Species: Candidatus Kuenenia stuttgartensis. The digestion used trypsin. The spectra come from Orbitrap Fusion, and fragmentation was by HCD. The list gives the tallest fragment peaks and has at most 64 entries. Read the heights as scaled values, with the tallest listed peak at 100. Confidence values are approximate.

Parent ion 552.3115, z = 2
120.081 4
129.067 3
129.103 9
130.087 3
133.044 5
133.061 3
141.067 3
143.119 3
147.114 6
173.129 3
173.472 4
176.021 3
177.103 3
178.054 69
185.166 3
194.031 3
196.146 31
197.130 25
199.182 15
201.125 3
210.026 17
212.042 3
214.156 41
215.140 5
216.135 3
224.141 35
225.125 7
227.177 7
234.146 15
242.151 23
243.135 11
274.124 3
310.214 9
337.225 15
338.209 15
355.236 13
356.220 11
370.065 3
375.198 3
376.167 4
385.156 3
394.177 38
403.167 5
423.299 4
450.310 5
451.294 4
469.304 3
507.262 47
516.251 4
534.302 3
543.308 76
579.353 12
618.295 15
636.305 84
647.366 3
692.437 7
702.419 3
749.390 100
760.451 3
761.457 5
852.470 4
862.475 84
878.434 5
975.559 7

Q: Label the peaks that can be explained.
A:
749.39  y6
636.31  y5
862.48  y7
543.31  precursor-H2O^2+
507.26  y4
214.16  a2
394.18  y3
224.14  b2-H2O
242.15  b2
234.15  y2
338.21  b3-NH3
199.18  int. LI-CO
618.30  y5-H2O
337.23  b3-H2O
355.24  b3
579.35  b5-H2O
356.22  int. IIE
243.14  int. IE
129.10  y1-H2O
227.18  int. LI
975.56  y8
225.13  b2-NH3
692.44  b6-H2O
147.11  y1
133.04  immonium C(cam)
403.17  int. ELC(+57.02)
215.14  int. IE-CO
450.31  b4-H2O
451.29  b4-NH3
516.25  int. IELC(+57.02)
376.17  y3-H2O
852.47  b7-H2O
469.30  int. LIIE
216.14  y2-H2O
385.16  int. ELC(+57.02)-H2O
375.20  y6^2+
274.12  int. LC(+57.02)
130.09  y1-NH3

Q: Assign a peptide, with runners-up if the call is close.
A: QLIIELC(+57.02)SK
Probability correct: 99%